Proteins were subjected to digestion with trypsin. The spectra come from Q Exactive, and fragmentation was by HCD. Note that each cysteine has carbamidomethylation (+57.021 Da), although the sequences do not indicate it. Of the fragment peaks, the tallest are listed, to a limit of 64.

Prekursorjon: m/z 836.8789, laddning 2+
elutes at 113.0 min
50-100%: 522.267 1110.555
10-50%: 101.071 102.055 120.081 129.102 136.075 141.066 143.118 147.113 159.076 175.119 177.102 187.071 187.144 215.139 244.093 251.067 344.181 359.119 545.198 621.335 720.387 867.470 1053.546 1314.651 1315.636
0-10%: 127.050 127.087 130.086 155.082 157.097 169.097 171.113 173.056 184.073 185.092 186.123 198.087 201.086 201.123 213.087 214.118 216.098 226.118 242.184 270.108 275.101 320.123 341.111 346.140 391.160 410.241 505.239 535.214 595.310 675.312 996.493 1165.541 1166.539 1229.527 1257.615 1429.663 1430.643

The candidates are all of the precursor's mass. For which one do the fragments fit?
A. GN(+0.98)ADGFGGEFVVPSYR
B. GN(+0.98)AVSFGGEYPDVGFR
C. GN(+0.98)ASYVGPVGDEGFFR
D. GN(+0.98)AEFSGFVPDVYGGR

A. Tally of matched b and y ions: 12 for A, 4 for B, 4 for C and 4 for D.

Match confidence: secure, 98%
Peak labels:
y(1): 175.119
y(4): 522.267
y(5): 621.335
y(7): 867.470
y(9): 1053.546
y(10): 1110.555
y(11): 1257.615
y(12): 1314.651
y(13): 1429.663
b(2): 173.056
b(3): 244.093
b(4): 359.119
y(4)-NH3: 505.239
b(4)-H2O: 341.111
b(6)-H2O: 545.198
a(3): 216.098
PS-CO internal: 157.097
N(+0.98)A-CO internal: 159.076
PS internal: 185.092
N(+0.98)A internal: 187.071
DGF internal: 320.123
ADGF internal: 391.160
imm E: 102.055
imm F: 120.081
imm Y: 136.075